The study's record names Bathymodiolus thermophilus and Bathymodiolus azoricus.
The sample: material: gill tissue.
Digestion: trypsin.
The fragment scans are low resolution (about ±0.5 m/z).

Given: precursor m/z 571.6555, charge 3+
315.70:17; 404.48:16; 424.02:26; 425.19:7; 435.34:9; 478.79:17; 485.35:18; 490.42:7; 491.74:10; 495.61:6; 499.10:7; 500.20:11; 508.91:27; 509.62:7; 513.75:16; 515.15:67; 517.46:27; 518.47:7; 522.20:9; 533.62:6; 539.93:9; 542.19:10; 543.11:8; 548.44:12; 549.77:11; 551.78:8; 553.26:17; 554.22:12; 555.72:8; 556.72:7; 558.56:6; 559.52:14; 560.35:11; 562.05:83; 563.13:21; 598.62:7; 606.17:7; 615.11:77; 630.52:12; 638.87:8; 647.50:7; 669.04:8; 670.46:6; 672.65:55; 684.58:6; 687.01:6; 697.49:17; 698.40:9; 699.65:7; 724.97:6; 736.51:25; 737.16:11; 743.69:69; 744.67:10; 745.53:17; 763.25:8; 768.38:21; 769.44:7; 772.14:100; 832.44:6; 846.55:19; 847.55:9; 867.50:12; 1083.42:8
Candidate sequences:
1) AVAKDPDAVTDILTKR: confident
Calculated mass: 1711.9468 Da
Explained intensity: 47%
Bonds covered: 10 of 15
Stretches of unproven order: A1-V2, P6-D7, L13-R16
Annotated peaks: 424.02 -> y7^2, 485.35 -> b5, 508.91 -> y9^2, 515.15 -> y14^3, 517.46 -> y4, 518.47 -> y4 isotope, 615.11 -> y11^2, 630.52 -> y5, 672.65 -> y12^2, 736.51 -> y13^2, 745.53 -> y6, 768.38 -> b8, 769.44 -> b8 isotope, 772.14 -> y14^2, 846.55 -> y7, 847.55 -> y7 isotope, 867.50 -> b9